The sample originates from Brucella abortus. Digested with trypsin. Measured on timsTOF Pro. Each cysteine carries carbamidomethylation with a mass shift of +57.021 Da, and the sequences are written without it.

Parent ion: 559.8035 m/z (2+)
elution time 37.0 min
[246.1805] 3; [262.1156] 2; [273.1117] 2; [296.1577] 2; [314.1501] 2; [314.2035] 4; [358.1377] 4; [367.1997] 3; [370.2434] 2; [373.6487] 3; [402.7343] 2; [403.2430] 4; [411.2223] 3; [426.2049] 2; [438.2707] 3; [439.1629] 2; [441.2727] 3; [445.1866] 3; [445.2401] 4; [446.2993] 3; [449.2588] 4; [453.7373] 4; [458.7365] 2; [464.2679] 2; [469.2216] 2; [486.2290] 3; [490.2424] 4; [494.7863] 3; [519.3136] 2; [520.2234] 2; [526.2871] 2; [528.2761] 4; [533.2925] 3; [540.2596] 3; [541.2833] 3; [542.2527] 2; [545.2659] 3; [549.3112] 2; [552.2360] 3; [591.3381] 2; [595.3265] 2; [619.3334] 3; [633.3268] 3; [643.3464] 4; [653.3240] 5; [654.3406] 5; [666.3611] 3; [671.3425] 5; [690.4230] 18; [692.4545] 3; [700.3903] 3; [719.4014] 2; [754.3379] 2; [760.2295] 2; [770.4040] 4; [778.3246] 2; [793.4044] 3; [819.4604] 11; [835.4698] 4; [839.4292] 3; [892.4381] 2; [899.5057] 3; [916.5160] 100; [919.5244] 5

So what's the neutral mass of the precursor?
The value is 1117.592 Da, the product of (m/z − 1.00728) and 2.

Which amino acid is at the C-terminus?
K = lysine.

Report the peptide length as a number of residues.
The peptide has 10 residues.

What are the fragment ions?
y2	246.1805
y4	446.2993
internal PEMISI	671.3425
y6	690.4230
y7	819.4604
y8-NH3	899.5057
y8	916.5160

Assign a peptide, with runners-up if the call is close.
MAPEMISIVK (0.98)

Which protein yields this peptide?
glutaryl-CoA dehydrogenase (ETF) (BruAb1_1091, Q57D52), residues 321 to 330.

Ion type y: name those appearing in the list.
y2, y4, y6, y7 and y8.

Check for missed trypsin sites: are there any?
No missed sites.